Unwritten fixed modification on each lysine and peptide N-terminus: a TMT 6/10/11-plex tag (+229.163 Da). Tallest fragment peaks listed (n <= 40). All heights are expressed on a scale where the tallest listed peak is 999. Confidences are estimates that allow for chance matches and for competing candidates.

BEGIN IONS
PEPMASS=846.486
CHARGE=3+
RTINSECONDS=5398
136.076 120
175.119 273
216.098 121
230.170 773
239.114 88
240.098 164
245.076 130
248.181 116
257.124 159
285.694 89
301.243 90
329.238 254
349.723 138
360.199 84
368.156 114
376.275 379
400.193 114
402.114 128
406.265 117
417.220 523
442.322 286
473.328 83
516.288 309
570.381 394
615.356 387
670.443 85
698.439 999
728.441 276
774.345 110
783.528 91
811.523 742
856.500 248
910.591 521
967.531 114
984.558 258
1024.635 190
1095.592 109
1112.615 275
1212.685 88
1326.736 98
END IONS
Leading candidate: VIQQIVNTSNVQQQIVVGGQR [0.99]
Formula: C106[13C]4H190N33[15N]O34; Monoisotopic mass: 2536.4288 Da; Explained intensity: 80%; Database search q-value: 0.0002; Protein: Nucleosome-remodeling factor subunit NURF301 (E(bx), Q9W0T1); Order not shown by the fragments: T8-V11, G19-Q20
Matched peaks: y(1) at 175.119, y(3) at 360.199, y(4) at 417.220, y(5) at 516.288, y(6) at 615.356, y(7) at 728.441, y(8) at 856.500, y(9) at 984.558, y(10) at 1112.615, b(1) at 329.238, b(2) at 442.322, b(3) at 570.381, b(4) at 698.439, b(5) at 811.523, b(6) at 910.591, b(7) at 1024.635, y(4)-NH3 at 400.193, y(9)-NH3 at 967.531, y(10)-NH3 at 1095.592, a(1) at 301.243, a(4) at 670.443, a(5) at 783.528, internal NT at 216.098, internal QQ at 257.124, whole tag at 230.170

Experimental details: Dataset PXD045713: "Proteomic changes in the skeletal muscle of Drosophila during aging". The sample was obtained from Drosophila melanogaster. Experimental condition: run type: fraction series; strain: w1118; material: thorax (skeletal muscle), male; mixed conditions: age 1 week and 8 weeks; fraction: 10. The peptides result from digestion with trypsin. MS instrument: Orbitrap Fusion | fragmentation: HCD.